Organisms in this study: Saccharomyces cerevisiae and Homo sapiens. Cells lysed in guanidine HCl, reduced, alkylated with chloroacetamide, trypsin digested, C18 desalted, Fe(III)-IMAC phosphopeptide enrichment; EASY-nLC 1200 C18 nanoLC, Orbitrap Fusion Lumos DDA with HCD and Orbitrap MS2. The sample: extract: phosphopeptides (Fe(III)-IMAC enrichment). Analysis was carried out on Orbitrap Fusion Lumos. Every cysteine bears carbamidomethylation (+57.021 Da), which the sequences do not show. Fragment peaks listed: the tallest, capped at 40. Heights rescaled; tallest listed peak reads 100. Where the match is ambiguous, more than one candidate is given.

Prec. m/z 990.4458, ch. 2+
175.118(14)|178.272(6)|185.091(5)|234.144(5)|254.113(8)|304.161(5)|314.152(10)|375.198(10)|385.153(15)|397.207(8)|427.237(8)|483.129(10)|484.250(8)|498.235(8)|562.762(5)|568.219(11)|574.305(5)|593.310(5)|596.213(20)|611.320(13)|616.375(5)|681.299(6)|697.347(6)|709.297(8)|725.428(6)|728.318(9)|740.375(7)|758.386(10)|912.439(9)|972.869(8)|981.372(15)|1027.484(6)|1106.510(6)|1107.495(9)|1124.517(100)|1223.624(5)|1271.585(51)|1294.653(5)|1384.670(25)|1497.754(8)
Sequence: SPS[Phospho]MLLFPDNTSNVYSK
Estimated probability: 65%
Lower-ranked matches: S[Phospho]PSMLLFPDNTSNVYSK (prob. 35%)
Localization is not certain.
Precursor neutral mass: 1978.877 Da
Peak identities (best match): b2 at 185.091; y2 at 234.144; b3-H3PO4 at 254.113; b4-H3PO4 at 385.153; y3 at 397.207; b4 at 483.129; b5-H3PO4 at 498.235; y10²⁺ at 562.762; a5 at 568.219; b5 at 596.213; b6-H3PO4 at 611.320; a6 at 681.299; y6 at 697.347; b6 at 709.297; y13-H2O²⁺ at 740.375; b7-H3PO4 at 758.386; y8 at 912.439; y10-H2O at 1106.510; y10-NH3 at 1107.495; y10 at 1124.517; y11 at 1271.585; y12 at 1384.670; y13 at 1497.754